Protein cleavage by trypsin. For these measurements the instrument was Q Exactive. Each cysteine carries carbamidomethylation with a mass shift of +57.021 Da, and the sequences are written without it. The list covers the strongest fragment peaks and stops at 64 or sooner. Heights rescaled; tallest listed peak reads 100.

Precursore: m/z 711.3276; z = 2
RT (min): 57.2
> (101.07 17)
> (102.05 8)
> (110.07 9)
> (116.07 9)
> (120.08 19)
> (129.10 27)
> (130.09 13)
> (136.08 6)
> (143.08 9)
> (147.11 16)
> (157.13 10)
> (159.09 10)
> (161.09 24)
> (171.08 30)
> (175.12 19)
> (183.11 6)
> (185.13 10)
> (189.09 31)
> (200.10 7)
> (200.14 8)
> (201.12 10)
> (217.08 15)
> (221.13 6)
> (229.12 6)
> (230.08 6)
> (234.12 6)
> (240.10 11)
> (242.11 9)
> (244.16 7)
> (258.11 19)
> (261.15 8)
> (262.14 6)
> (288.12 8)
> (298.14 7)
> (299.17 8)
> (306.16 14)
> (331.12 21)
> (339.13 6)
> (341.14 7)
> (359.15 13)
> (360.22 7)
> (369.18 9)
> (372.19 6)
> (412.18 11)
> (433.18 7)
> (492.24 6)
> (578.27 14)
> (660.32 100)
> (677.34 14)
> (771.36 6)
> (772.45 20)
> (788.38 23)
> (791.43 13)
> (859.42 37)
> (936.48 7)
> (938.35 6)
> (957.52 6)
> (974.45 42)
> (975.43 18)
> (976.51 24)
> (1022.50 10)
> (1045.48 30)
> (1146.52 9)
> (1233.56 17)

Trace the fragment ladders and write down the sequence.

For precursor m/z 711.3276 and charge 2+: neutral mass 1420.641 Da.

y series | from C-terminus | start H2O + H+ (19.018):
y1 175.12: +156.10 = R
y2 306.16: +131.04 = M
y3 492.24: +186.08 = W
y5 660.32: +168.08 = a mass that would fit A + P
y6 788.38: +128.06 = Q
y7 859.42: +71.04 = A
y8 974.45: +115.03 = D
y9 1045.48: +71.03 = A
y10 1146.52: +101.04 = T
y11 1233.56: +87.04 = S
End of the y ladder to MH+: 188.09 = a mass that would fit S + T

Combined: (188.09 Da)STADAQ(168.08 Da)WMR. These steps give only the mass of each gap.

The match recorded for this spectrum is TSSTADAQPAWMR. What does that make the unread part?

188.09: TS, 188.080 by calculation
168.08: PA, 168.090 by calculation
Its calculated mass is 1420.641 Da, and the precursor gives 1420.641.

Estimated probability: 99%
Fragment annotation:
  101.07 Q immonium
  159.09 W immonium
  161.09 a2+
  171.08 b2-H2O+
  175.12 y1+
  189.09 b2+
  200.10 int. AQ
  258.11 b3-H2O+
  288.12 int. TAD
  306.16 y2+
  359.15 b4-H2O+
  412.18 int. DAQP
  492.24 y3+
  660.32 y5+
  771.36 y6-NH3+
  788.38 y6+
  859.42 y7+
  974.45 y8+
  1045.48 y9+
  1146.52 y10+
  1233.56 y11+